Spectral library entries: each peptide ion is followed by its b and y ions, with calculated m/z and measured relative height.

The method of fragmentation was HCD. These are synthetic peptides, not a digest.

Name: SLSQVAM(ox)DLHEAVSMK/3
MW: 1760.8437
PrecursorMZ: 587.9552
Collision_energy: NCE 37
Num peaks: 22
147.113 66 y1
201.123 100 b2
278.153 34 y2
288.155 10 b3
365.185 66 y3
401.200 24 y7 2+
416.214 6 b4
457.742 19 y8 2+
464.254 21 y4
515.255 15 y9 2+
535.291 27 y5
588.773 24 y10 2+
624.292 65 y11 2+
664.333 47 y6
673.826 29 y12 2+
781.371 10 y14 2+
801.392 68 y7
914.476 31 y8
1029.503 34 y9
1176.539 13 y10
1247.576 19 y11
1346.644 8 y12

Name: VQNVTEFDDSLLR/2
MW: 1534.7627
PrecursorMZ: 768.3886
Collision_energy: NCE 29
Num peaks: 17
175.119 8 y1
228.134 58 b2
288.203 3 y2
342.177 53 b3
401.287 1 y3
441.246 11 b4
488.319 15 y4
542.293 3 b5
603.346 11 y5
671.336 2 b6
718.373 13 y6
718.854 1 y12 2+
865.441 30 y7
994.484 28 y8
1095.532 100 y9
1194.600 19 y10
1308.643 61 y11

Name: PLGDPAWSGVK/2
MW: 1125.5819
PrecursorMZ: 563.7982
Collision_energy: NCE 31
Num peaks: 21
147.113 19 y1
211.144 37 b2
246.181 4 y2
268.166 11 b3
303.203 9 y3
372.706 3 y7 2+
383.193 51 b4
390.235 17 y4
430.219 3 y8 2+
480.245 1 b5
515.272 2 y10 2+
551.282 6 b6
576.314 12 y5
647.351 5 y6
737.362 3 b7
744.404 100 y7
859.431 7 y8
881.415 6 b9
916.452 73 y9
980.484 3 b10
1029.536 30 y10